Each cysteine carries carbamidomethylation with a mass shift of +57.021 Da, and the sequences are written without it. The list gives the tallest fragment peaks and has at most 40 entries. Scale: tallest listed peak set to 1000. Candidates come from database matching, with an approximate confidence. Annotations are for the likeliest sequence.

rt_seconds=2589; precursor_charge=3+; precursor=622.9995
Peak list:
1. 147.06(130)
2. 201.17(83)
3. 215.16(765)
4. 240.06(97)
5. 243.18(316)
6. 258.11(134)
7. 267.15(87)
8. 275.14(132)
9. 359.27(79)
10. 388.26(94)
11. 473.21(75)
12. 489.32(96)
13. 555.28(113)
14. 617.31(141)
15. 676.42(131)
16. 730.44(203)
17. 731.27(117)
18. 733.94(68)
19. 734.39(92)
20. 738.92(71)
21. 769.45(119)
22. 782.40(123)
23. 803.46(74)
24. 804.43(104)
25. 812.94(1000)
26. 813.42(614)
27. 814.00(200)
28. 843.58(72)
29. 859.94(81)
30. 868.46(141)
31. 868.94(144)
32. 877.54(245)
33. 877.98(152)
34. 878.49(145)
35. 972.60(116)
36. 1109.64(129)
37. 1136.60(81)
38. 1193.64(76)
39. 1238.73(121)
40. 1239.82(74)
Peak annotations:
147.06: y1
215.16: a2
243.18: b2
258.11: y2-NH3
275.14: y2
388.26: y3
489.32: y4
555.28: y9++
676.42: y11++
730.44: y6
731.27: y6 iso1
734.39: y12++
769.45: y13++
812.94: y14++
843.58: y7
868.46: y15-H2O++
877.54: y15++
972.60: y8
1109.64: y9
1238.73: y10
1239.82: y10 iso1
Peptide: LESADIEHEIIQTLQK
Confidence: 99%
Molecular formula: C81H135N21O29 | Monoisotopic mass: 1865.9735 Da | Precursor mass error: +1.7 ppm | Intensity explained: 63% | Cleavages seen: 14 of 15 | Protein's organism: Nitrosopumilus maritimus | Measured neutral mass: 1865.977 Da | Residues the ladder does not order: I11-Q12

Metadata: The sample derives from Nitrosopumilus maritimus SCM1. The sample: strain: SCM1; material: whole cells; medium: trace metal clean medium with 1 mM ammonia. Protease used: trypsin. Instrument | Orbitrap Fusion. Fragments were measured at unit resolution, so match them within 0.5 m/z.